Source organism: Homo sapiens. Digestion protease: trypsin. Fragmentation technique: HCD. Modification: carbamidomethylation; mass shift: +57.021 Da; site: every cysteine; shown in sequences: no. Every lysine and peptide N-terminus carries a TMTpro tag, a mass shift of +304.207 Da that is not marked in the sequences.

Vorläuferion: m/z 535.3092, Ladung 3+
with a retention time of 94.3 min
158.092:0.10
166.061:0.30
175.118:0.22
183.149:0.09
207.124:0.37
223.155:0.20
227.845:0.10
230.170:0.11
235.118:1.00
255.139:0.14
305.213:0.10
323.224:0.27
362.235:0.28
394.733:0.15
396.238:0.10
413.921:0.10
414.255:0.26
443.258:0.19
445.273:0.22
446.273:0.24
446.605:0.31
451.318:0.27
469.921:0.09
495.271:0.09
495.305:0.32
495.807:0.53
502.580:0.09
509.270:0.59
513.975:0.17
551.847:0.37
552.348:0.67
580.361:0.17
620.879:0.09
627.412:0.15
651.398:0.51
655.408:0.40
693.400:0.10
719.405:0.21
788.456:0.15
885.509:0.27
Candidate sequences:
1) GM(ox)PLPHAEK 99%
Modified residues: oxidation on M2 | Molecular formula: C59[13C]14H120N14[15N]4O19S | Bonds covered: 7 of 8 | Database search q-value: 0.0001 | From protein: Protein SPT2 homolog (SPTY2D1, Q68D10) | Precursor neutral mass: 1602.906 Da
Matched peaks:
- b2+, 509.270
- y3+, 651.398
- b4-CH4SO+, 655.408
- b1+, 362.235
- y5+, 885.509
- y1+, 451.318
- b2-CH4SO+, 445.273
- b4+, 719.405
- y5++, 443.258
- y2+, 580.361
- p-CH4SO+++, 513.975
- y4++, 394.733
- y4+, 788.456
- tag ion, 305.213